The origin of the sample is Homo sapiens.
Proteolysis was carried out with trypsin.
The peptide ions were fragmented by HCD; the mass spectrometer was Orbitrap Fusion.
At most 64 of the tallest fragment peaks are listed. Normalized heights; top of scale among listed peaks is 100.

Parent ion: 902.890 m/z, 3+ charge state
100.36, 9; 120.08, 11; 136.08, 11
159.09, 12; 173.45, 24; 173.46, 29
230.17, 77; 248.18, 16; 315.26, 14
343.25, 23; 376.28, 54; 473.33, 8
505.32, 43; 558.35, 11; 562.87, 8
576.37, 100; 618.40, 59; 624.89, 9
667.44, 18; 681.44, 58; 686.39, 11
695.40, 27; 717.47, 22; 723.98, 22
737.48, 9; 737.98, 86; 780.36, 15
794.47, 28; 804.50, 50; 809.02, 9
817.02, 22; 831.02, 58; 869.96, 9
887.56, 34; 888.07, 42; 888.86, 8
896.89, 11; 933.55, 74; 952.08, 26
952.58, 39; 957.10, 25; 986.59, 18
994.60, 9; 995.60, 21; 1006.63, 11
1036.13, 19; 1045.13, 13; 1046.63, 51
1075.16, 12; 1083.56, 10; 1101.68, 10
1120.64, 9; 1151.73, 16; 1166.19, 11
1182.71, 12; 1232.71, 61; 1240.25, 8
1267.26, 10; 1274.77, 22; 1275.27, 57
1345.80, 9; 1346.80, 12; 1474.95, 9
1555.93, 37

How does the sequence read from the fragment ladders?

The 3+ precursor ion, m/z 902.890, has neutral mass 2705.648 Da.

y ladder from the C-terminus, baseline water + proton = 19.018:
y1 376.28: +357.26 = K(+229.16)
y2 505.32: +129.04 = E
y3 618.40: +113.08 = L/I
y4 717.47: +99.07 = V
y5 804.50: +87.03 = S
y6 933.55: +129.05 = E
y7 1046.63: +113.08 = L/I
y8 1232.71: +186.08 = W
y9 1345.80: +113.09 = L/I
y11 1555.93: +210.13 = tentatively L/I + P, order unknown
Subtracting the last y ion from MH+: 1150.73 = an unread stretch

b series, read from the N-terminus, starting from a proton (1.007):
b1 343.25: +342.24 = L/I with the terminal +229.16
b3 558.35: +215.10 = tentatively N + T, or Q + S, order unknown
b4 695.40: +137.05 = H
b5 794.47: +99.07 = V
b6 1151.73: +357.26 = K(+229.16)
b? 1474.95: +323.22 = an unread stretch

That gives (tmt)-L[215.10]HVK(tmt)[210.13]LWLESVLEK(tmt); these steps do not settle the rest. L = Leu or Ile.

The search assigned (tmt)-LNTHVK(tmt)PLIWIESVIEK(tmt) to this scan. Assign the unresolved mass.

The gap of 215.10 is NT, calculated 215.091.
The gap of 210.13 is PL, calculated 210.137.
Peptide mass: 2705.645 Da (calculated).

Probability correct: 99%
Ions assigned: 376.28 = y1, 505.32 = y2, 618.40 = y3, 717.47 = y4, 804.50 = y5, 933.55 = y6, 1046.63 = y7, 1232.71 = y8, 1345.80 = y9, 1555.93 = y11, 957.10 = y12²⁺, 1006.63 = y13²⁺, 1075.16 = y14²⁺, 1182.71 = y16²⁺, 343.25 = b1, 558.35 = b3, 695.40 = b4, 794.47 = b5, 1151.73 = b6, 576.37 = b6²⁺, 624.89 = b7²⁺, 681.44 = b8²⁺, 1474.95 = b9, 737.98 = b9²⁺, 831.02 = b10²⁺, 887.56 = b11²⁺, 952.08 = b12²⁺, 995.60 = b13²⁺, 1045.13 = b14²⁺, 1101.68 = b15²⁺, 1166.19 = b16²⁺, 986.59 = b13-H2O²⁺, 1036.13 = b14-H2O²⁺, 315.26 = a1, 896.89 = parent-H2O³⁺, 159.09 = Imm-W, 230.17 = intact tag, 888.07 = b11²⁺ isotope, 952.58 = b12²⁺ isotope, 1346.80 = y9 isotope